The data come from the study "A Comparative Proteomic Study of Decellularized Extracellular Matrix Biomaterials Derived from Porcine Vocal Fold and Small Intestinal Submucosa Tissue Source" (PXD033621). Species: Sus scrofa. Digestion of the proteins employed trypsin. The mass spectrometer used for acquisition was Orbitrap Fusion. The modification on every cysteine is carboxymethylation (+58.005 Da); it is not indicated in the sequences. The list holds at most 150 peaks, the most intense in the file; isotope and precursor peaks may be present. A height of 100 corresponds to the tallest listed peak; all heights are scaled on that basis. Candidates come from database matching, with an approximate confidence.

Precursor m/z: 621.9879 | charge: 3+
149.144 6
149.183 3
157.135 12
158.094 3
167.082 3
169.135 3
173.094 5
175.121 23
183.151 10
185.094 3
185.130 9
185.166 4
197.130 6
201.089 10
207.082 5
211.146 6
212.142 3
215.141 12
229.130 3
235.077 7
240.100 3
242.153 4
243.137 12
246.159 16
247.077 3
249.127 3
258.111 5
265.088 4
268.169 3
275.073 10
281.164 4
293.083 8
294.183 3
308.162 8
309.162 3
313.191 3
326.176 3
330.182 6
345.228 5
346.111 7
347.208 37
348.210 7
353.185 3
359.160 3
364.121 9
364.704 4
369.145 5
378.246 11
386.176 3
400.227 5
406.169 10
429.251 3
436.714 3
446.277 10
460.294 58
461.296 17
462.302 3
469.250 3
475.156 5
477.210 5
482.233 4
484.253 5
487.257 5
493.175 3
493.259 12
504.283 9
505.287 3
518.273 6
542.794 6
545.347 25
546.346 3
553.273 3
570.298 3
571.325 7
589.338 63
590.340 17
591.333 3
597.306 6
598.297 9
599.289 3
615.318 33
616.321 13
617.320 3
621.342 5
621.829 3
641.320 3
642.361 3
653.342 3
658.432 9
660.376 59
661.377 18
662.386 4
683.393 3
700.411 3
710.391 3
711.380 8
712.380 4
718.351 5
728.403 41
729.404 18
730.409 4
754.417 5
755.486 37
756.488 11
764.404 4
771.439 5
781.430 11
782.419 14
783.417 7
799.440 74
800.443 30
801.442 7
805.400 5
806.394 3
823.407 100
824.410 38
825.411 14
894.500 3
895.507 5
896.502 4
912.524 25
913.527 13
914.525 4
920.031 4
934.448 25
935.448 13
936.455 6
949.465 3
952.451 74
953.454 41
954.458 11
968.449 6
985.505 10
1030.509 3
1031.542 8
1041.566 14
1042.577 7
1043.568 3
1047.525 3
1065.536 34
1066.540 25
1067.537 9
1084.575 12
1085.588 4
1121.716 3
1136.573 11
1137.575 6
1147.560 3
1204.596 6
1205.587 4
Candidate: KTQEQLALEM[+31.9898]AELTAR
Chance of being right: 90%
Next best: nothing close
Monoisotopic mass: 1862.9408 Da
Backbone bonds with an ion: 12 of 15
From protein: Moesin (MSN, P26042)
Species: Sus scrofa
Observed mass: 1862.942 Da
Assigned peaks:
y1 175.12
y2 246.16
y3 347.21
y4 460.29
y5 589.34
y6 660.38
y7 823.41
y8 952.45
y9 1065.54
y10 1136.57
b4 487.26
b5 615.32
b5^2 308.16
b6 728.40
b6^2 364.70
b7 799.44
b7^2 400.23
b8 912.52
b9 1041.57
b10 1204.60
y1-17 158.09
y2-17 229.13
y3-17 330.18
y5-18 571.33
y6-18 642.36
y7-18 805.40
y8-18 934.45
y9-18 1047.53
b2-18 212.14
b4-18 469.25
b5-18 597.31
b6-18 710.39
b6-17 711.38
b7-18 781.43
b7-17 782.42
a6 700.41
internal LA-28 157.14
internal TA 173.09
internal LA 185.13
internal LT-18 197.13
internal AE 201.09
internal M[+31.9898]A-28 207.08
internal LT 215.14
internal M[+31.9898]A 235.08
internal QE-18 240.10
internal QL 242.15
internal LE 243.14
internal QE 258.11
internal EM[+31.9898]-28 265.09
internal EM[+31.9898]-18 275.07
internal EM[+31.9898] 293.08
internal QLA 313.19
internal EM[+31.9898]A-18 346.11
internal TQE 359.16
internal EM[+31.9898]A 364.12
internal LEM[+31.9898] 406.17
internal ALEM[+31.9898] 477.21
y3 iso1 348.21
y4 iso1 461.30
y4 iso2 462.30
y5 iso1 590.34
b5 iso1 616.32
b5 iso2 617.32
y6 iso1 661.38
y6 iso2 662.39
b6-17 iso1 712.38
b6 iso1 729.40
b6 iso2 730.41
b7-17 iso1 783.42
b7 iso1 800.44
b7 iso2 801.44
y7 iso1 824.41
y7 iso2 825.41
b8 iso1 913.53
b8 iso2 914.53
y8-18 iso1 935.45
y8-18 iso2 936.46
y8 iso1 953.45
y8 iso2 954.46
b9 iso1 1042.58
y9 iso1 1066.54
y9 iso2 1067.54
y10 iso1 1137.58